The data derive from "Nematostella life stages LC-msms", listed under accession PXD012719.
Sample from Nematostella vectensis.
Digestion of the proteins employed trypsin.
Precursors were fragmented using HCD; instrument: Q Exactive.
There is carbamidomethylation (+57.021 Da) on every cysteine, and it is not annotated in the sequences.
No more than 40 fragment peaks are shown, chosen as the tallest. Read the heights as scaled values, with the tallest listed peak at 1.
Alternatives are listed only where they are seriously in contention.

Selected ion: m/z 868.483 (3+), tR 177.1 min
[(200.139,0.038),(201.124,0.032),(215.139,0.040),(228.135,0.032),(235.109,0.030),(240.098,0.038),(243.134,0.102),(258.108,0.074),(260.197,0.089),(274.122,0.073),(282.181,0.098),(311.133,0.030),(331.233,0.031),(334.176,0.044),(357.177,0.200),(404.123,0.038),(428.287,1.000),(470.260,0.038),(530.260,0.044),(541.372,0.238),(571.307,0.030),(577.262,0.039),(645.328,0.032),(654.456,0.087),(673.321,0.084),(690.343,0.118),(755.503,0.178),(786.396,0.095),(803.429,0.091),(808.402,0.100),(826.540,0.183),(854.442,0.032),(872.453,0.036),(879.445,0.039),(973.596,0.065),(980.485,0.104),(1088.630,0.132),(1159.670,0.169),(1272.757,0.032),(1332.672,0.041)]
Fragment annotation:
| m/z | ion |
|---|---|
| 260.197 | y2 |
| 331.233 | y3 |
| 428.287 | y4 |
| 541.372 | y5 |
| 654.456 | y6 |
| 755.503 | y7 |
| 826.540 | y8 |
| 1088.630 | y10 |
| 1159.670 | y11 |
| 1272.757 | y12 |
| 243.134 | b2 |
| 357.177 | b3 |
| 470.260 | b4 |
| 690.343 | b6 |
| 803.429 | b7 |
| 673.321 | b6-17 |
| 786.396 | b7-17 |
| 872.453 | b8-18 |
| 215.139 | a2 |
| 200.139 | NI-28 internal |
| 201.124 | LS internal |
| 228.135 | NI internal |
| 240.098 | EQ-18 internal |
| 258.108 | EQ internal |
| 282.181 | IPA internal |
| 334.176 | IGY internal |
First choice: IENIGYLSIEQALADFATLIPALK
Assignment confidence: 0.99
Calculated mass: 2602.4258 Da
Bond coverage: 15 of 23
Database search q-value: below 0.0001
Observed mass: 2602.427 Da
Order not shown by the fragments: I1-E2, G5-Y6, S8-A12, D15-F16, L23-K24